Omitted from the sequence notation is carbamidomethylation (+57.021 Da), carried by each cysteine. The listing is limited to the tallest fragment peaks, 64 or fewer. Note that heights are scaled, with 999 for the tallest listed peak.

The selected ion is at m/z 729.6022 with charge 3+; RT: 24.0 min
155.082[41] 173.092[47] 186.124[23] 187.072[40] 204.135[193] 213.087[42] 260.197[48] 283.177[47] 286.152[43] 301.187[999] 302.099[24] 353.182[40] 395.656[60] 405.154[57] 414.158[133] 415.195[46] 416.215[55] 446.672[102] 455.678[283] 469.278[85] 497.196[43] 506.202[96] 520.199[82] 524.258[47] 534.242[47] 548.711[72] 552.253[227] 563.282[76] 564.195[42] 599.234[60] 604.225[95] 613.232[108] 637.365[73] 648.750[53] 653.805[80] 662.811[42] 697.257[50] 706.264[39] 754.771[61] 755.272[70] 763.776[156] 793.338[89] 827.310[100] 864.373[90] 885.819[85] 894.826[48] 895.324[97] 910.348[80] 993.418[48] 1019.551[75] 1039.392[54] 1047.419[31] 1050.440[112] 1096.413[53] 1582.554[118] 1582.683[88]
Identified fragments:
m/z 204.135: y2 +GK
m/z 301.187: y3 +P
m/z 416.215: y4 +D
m/z 563.282: y5 +F
m/z 793.338: y7 +DD
m/z 864.373: y8 +A
m/z 993.418: y9 +E
m/z 1050.440: y10 +G
m/z 286.152: b2 +ER
m/z 415.195: b3 +E
m/z 552.253: b4 +H
m/z 827.310: b6 +CD
m/z 414.158: b6^2
m/z 186.124: y2-H2O
m/z 283.177: y3-H2O
m/z 534.242: b4-H2O
m/z 405.154: b6-H2O^2
m/z 910.348: b7-H3PO4
m/z 455.678: b7-H3PO4^2
m/z 1039.392: b8-H3PO4
m/z 520.199: b8-H3PO4^2
m/z 1096.413: b9-H3PO4
m/z 548.711: b9-H3PO4^2
m/z 613.232: b10-H3PO4^2
m/z 648.750: b11-H3PO4^2
m/z 706.264: b12-H3PO4^2
m/z 763.776: b13-H3PO4^2
m/z 894.826: b15-H3PO4^2
m/z 524.258: a4
m/z 155.082: int(PG)
m/z 187.072: int(EG)
m/z 213.087: int(DP)
m/z 302.099: int(ADD)
m/z 895.324: b15-H3PO4^2 13C
Call: EREHCDT[Phospho]EGEADDFDPGK
Probability: 0.99
Not ruled out: none found
PTMs: phosphorylation on T7
Calculated mass: 2185.7896 Da
Mass error: -2.2 ppm
Explained intensity: 71%
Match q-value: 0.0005
Protein's organism: Homo sapiens
Residues the ladder does not order: E1-R2, C5-D6, T7-E8, G17-K18

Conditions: The material is from Homo sapiens. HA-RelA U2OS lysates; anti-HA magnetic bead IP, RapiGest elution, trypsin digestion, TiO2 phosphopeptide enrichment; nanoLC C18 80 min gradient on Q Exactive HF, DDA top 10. Sample details: strain: U2OS; material: cells; genotype: stable HA-RelA expression; treatment: etoposide; dose: 50 µM; time: 60 min; medium: DMEM with 10% FBS; extract: anti-HA RelA immunoprecipitation, TiO2 phosphopeptide enrichment. Proteins were proteolysed with trypsin. Which instrument and fragmentation? Q Exactive HF and HCD.